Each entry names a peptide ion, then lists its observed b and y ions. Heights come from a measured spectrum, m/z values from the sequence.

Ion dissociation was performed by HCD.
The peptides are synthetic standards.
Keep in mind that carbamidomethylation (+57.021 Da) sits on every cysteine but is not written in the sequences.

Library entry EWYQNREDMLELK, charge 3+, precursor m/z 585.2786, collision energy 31
147.113 21 y1
260.197 35 y2
316.129 5 b2
389.239 6 y3
502.324 6 y4
517.271 9 y8^2
574.292 59 y9^2
633.364 10 y5
638.322 69 y10^2
719.853 100 y11^2
748.391 5 y6
812.893 6 y12^2
877.434 3 y7
1147.578 1 y9

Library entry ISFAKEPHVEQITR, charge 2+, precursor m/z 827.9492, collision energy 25
175.119 4 y1
201.123 3 b2
276.167 3 y2
348.192 9 b3
389.251 2 y3
419.229 16 b4
490.270 3 y8^2
517.309 5 y4
547.324 12 b5
618.838 11 y10^2
646.352 9 y5
654.357 12 y11^2
676.366 56 b6
727.891 18 y12^2
745.420 5 y6
771.407 11 y13^2
773.419 1 b7
882.479 4 y7
910.478 2 b8
979.532 100 y8
1009.547 3 b9
1108.575 35 y9
1138.589 3 b10
1236.670 10 y10
1307.707 3 y11
1480.779 1 b13

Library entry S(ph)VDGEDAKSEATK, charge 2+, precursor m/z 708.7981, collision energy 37
147.113 64 y1
248.160 61 y2
267.074 6 b2
319.198 44 y3
367.706 6 y7^2
382.101 3 b3
425.219 15 y8^2
448.240 19 y4
489.741 9 y9^2
518.251 77 y10^2
535.272 89 y5
575.765 78 y11^2
585.222 24 b11^2
625.299 14 y12^2
663.367 52 y6
734.404 67 y7
849.431 86 y8
978.474 27 y9
1035.495 100 y10
1150.522 80 y11
1249.591 5 y12

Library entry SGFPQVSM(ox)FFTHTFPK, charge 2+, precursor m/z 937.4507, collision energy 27
147.113 2 y1
244.166 19 y2
292.129 3 b3
389.182 2 b4
391.234 6 y3
492.282 3 y4
517.241 4 b5
616.309 9 b6
629.341 4 y5
679.334 2 y11^2
703.341 1 b7
730.388 4 y6
791.890 100 y13^2
865.424 8 y14^2
877.457 4 y7
893.935 1 y15^2
997.445 1 b9
1024.525 4 y8
1144.513 2 b10
1171.560 4 y9
1258.593 24 y10
1357.661 10 y11
1382.620 1 b12
1483.667 2 b13
1485.719 2 y12
1582.772 5 y13
1630.736 4 b14

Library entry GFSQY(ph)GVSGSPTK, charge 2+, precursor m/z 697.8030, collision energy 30
147.113 11 y1
205.097 33 b2
248.160 7 y2
292.129 10 b3
345.213 62 y3
420.188 2 b4
432.245 15 y4
489.267 36 y5
552.242 24 y10^2
576.299 100 y6
595.758 49 y11^2
663.217 8 b5
669.292 3 y12^2
675.367 13 y7
732.389 90 y8
819.307 2 b7
975.418 97 y9
1103.477 6 y10
1190.509 30 y11

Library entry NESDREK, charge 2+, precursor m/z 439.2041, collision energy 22
147.113 7 y1
244.093 41 b2
276.155 1 y2
317.661 9 y5^2
331.125 2 b3
382.183 26 y6^2
432.257 17 y3
446.152 7 b4
547.283 10 y4
602.253 1 b5
634.315 100 y5
731.295 9 b6
763.358 10 y6